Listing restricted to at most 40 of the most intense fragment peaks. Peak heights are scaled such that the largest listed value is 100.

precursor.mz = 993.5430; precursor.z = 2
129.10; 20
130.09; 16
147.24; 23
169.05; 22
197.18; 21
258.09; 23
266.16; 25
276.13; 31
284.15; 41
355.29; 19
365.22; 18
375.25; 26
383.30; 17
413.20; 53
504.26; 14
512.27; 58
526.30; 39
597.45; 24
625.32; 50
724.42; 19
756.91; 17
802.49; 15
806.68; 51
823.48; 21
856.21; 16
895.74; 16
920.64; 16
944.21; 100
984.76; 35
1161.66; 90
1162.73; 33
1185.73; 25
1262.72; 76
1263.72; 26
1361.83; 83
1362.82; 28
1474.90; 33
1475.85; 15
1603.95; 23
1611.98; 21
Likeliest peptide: VPSVEIVTPQLPTVEVEK with a sodium ion in place of a proton (+21.982 Da) (unlocalised) (90%)
Peak labels: 129.10 y1-H2O, 147.24 y1, 169.05 a2, 197.18 b2, 266.16 b3-H2O, 276.13 y2, 284.15 b3, 355.29 a4, 365.22 b4-H2O, 375.25 y3, 383.30 b4, 512.27 b5, 526.30 y4, 597.45 a6, 625.32 y5, 724.42 b7, 802.49 y14++, 823.48 y7, 895.74 y16++, 944.21 y17++, 984.76 parent-H2O++, 1161.66 y10, 1162.73 y10 isotope, 1262.72 y11, 1263.72 y11 isotope, 1361.83 y12, 1362.82 y12 isotope, 1474.90 y13, 1475.85 y13 isotope, 1603.95 y14, 1611.98 b15

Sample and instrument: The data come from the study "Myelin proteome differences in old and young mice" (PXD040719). Organism: Mus musculus. Myelin isolated by sucrose gradient ultracentrifugation; SDS/DTT lysis, iodoacetamide alkylation, acetone precipitation, LysC/trypsin digestion, HLB desalting; nanoAcquity C18 nanoLC with Orbitrap Fusion Lumos, label-free DDA, MaxQuant iBAQ. Sample conditions: strain: C57BL/6J; material: sciatic nerve myelin fraction (pooled nerves); extract: myelin isolated by sucrose gradient ultracentrifugation. The digestion used trypsin. Mass spectrometer Orbitrap Fusion Lumos, fragmentation HCD. MS2 resolution: low (0.5 m/z tolerance).